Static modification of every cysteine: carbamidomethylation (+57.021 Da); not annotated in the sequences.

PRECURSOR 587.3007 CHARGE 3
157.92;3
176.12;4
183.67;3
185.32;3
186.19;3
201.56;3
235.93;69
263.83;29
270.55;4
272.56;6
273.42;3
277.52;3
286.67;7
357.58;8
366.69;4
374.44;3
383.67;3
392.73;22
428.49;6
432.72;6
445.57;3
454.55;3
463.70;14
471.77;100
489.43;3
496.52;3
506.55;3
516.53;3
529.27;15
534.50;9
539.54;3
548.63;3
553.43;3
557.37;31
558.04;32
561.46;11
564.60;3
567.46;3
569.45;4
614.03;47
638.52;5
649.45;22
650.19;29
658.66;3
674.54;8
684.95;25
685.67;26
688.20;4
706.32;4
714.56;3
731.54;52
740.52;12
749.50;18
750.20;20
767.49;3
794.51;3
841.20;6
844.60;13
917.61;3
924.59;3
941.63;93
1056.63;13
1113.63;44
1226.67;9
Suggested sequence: DFEAALGDPIGLEKER
Assignment confidence: 0.99
Formula: C77H122N20O27 | Monoisotopic mass: 1758.8788 Da | Precursor mass error: +0.8 ppm | Intensity explained: 58% | Cleavages seen: 11 of 15 | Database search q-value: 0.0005 | Protein's organism: Pogona vitticeps | Order not shown by the fragments: D1-F2, E13-R16
Peak identities:
471.77,y8++
529.27,y9++
534.50,b5
557.37,y10++
561.46,y4
614.03,y11++
649.45,y12++
674.54,y5
684.95,y13++
714.56,y6-NH3
731.54,y6
740.52,y14-H2O++
749.50,y14++
844.60,y7
941.63,y8
1056.63,y9
1113.63,y10
1226.67,y11

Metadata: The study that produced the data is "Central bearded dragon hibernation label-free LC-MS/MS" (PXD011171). This sample is of Pogona vitticeps origin. Digestion: trypsin. The data come from Orbitrap Fusion Lumos. Expect fragment mass errors of up to 0.5 m/z.